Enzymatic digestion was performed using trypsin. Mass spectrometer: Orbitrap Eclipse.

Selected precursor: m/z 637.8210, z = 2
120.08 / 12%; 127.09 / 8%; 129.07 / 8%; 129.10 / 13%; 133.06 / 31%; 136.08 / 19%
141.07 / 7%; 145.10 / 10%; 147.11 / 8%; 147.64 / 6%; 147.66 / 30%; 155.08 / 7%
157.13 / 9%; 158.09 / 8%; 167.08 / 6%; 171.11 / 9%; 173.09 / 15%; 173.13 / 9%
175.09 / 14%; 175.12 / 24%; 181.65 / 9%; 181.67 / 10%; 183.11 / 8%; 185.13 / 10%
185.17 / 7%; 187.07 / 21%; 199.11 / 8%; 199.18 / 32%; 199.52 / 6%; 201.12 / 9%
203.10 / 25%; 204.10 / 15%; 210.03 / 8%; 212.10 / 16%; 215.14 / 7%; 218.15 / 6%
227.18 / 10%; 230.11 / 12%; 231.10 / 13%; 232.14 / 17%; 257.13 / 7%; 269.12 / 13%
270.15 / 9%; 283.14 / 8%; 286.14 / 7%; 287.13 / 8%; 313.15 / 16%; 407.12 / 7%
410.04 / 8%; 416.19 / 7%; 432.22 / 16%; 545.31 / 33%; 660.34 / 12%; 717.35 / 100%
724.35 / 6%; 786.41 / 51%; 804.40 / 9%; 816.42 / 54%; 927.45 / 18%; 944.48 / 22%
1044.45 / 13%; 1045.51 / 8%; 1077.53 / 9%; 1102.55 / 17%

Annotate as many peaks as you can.
175.12 (y1 +R), 232.14 (y2 +G), 432.22 (y4 +AE), 545.31 (y5 +L), 660.34 (y6 +D), 717.35 (y7 +G), 816.42 (y8 +V), 944.48 (y9 +Q), 1102.55 (y11 +GT), 173.09 (b2 +AT), 230.11 (b3 +G), 158.09 (y1-NH3), 927.45 (y9-NH3), 155.08 (b2-H2O), 212.10 (b3-H2O), 313.15 (b4-H2O), 145.10 (a2), 157.13 (int LA-CO), 185.13 (int LA), 187.07 (int EG), 269.12 (int GTQ-H2O), 286.14 (int GDL), 287.13 (int GTQ)

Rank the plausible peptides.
{"ATGTQVGDLAEGR": "secure"}